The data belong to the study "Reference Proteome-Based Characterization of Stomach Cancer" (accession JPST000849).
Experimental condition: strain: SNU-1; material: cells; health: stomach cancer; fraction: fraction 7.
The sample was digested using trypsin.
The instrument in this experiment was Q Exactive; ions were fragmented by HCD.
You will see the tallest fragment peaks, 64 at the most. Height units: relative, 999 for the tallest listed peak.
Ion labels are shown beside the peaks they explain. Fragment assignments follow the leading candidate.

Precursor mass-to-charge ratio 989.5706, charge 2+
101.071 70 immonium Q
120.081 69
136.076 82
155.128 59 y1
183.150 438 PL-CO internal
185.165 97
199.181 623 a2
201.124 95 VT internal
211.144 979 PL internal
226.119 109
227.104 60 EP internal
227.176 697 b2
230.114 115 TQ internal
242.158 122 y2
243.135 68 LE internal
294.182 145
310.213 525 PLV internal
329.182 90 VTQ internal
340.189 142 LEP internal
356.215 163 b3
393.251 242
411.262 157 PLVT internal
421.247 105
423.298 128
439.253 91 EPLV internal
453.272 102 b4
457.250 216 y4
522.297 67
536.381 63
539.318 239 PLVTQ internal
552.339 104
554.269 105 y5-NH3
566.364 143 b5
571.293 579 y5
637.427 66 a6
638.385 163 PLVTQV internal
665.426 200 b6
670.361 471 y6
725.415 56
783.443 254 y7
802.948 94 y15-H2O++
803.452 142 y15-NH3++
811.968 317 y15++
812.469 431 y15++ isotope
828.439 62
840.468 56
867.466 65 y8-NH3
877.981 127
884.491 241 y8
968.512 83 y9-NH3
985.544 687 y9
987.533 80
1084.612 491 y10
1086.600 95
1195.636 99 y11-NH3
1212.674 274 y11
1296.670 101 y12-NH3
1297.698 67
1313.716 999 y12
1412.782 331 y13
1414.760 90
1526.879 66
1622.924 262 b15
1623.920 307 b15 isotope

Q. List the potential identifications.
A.
1. LLEPLVTQVTTLVNTNSK(+8) | 99%

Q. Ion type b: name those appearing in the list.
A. b2, b3, b4, b5, b6 and b15.

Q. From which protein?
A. Catenin alpha-1 (CTNNA1, P35221), residues 28 to 45.